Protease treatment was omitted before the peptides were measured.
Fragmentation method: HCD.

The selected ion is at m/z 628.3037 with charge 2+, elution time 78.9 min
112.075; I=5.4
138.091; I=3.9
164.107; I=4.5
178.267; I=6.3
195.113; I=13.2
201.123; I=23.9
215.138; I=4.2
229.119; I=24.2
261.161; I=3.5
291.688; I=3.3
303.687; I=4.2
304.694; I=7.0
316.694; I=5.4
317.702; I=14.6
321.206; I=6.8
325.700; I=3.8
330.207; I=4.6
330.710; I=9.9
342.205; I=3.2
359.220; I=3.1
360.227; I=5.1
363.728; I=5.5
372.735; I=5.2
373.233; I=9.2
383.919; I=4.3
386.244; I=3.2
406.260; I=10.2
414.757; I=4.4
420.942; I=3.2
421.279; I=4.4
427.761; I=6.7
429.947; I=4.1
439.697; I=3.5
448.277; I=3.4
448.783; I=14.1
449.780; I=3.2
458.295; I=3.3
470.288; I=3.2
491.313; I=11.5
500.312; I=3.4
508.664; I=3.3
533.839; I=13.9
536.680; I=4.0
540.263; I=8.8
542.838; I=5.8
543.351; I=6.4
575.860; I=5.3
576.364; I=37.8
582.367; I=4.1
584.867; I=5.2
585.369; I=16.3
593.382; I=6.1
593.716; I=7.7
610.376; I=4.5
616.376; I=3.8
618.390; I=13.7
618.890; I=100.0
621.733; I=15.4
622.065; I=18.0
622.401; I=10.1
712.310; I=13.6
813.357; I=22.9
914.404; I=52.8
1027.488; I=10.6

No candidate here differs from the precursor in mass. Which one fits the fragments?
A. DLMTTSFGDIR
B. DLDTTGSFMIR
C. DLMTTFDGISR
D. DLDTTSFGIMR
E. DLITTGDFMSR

Option E, DLITTGDFMSR. Totals of matched b and y ions: 2 for A, 2 for B, 2 for C, 2 for D and 7 for E.

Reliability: 0.99
Fragment annotation: a2 at 201.123 | b2 at 229.119 | b3 at 342.205 | y4 at 540.263 | y6 at 712.310 | y7 at 813.357 | y8 at 914.404 | y9 at 1027.488